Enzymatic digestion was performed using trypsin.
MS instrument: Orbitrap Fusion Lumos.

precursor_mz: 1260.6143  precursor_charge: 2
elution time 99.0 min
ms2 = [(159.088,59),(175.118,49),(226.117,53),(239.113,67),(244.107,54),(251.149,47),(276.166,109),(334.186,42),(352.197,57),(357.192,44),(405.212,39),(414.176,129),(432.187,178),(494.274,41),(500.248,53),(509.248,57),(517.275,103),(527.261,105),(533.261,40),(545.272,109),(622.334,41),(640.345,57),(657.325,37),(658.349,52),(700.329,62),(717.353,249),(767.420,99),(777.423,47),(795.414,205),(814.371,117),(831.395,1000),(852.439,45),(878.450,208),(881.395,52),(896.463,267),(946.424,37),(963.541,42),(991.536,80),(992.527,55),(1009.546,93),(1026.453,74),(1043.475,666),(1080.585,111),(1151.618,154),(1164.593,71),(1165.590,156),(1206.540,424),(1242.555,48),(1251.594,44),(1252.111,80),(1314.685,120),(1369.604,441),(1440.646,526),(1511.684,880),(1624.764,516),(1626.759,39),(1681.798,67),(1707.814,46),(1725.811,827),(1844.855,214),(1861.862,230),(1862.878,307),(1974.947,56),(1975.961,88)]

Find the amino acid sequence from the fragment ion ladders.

The precursor appears at m/z 1260.6143 with charge 2+; its neutral mass is 2519.214 Da.

The y ladder begins at 19.018 (water plus a proton) and is read from the C-terminus:
y1 175.118: +156.100 = R
y2 276.166: +101.048 = T
y3 405.212: +129.046 = E
y4 533.261: +128.049 = Q
y6 717.353: +184.092 = a gap that could be P + S
y7 831.395: +114.042 = N
y8 946.424: +115.029 = D
y9 1043.475: +97.051 = P
y10 1206.540: +163.065 = Y
y11 1369.604: +163.064 = Y
y12 1440.646: +71.042 = A
y13 1511.684: +71.038 = A
y14 1624.764: +113.080 = L/I
y15 1725.811: +101.047 = T
y16 1862.878: +137.067 = H
y17 1975.961: +113.083 = L/I
The whole peptide (MH+) lies 544.26 above the last y ion, matching a gap, left open

b series | from N-terminus | start H+ (1.007):
b? 432.187: +431.180 = a gap, left open
b? 545.272: +113.085 = L/I
b? 658.349: +113.077 = L/I
b? 795.414: +137.065 = H
b? 896.463: +101.049 = T
b? 1009.546: +113.083 = L/I
b? 1080.585: +71.039 = A
b? 1151.618: +71.033 = A
b? 1314.685: +163.067 = Y

What the steps support is (431.180 Da)LLHTLAAYYPDN(184.092 Da)QETR; they leave the rest open. Mass does not tell L from I, so L stands for either.

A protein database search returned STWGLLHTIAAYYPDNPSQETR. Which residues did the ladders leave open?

Gap 431.180 -> STWG (431.180)
Gap 184.092 -> PS (184.085)
Whole peptide: calculated 2519.208 Da, measured 2519.214.

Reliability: 0.99
Fragment annotation:
ion	m/z
y1	175.12
HT internal	239.11
WG internal	244.11
LH internal	251.15
y2	276.17
LHT-H2O internal	334.19
LHT internal	352.20
WGL internal	357.19
y3	405.21
b4-H2O	414.18
b4	432.19
a5	517.28
b5-H2O	527.26
y4	533.26
b5	545.27
b6-H2O	640.35
b6	658.35
y6-NH3	700.33
y6	717.35
a7	767.42
b7	795.41
y7-NH3	814.37
y7	831.40
b8-H2O	878.45
b8	896.46
y8	946.42
b9-H2O	991.54
b9	1009.55
y9-NH3	1026.45
y9	1043.48
b10	1080.59
b11	1151.62
y10	1206.54
p-H2O 2+	1251.59
p-NH3 2+	1252.11
b12	1314.69
y11	1369.60
y12	1440.65
y13	1511.68
y14	1624.76
y15-H2O	1707.81
y15	1725.81
y16-H2O	1844.86
y16	1862.88
y17	1975.96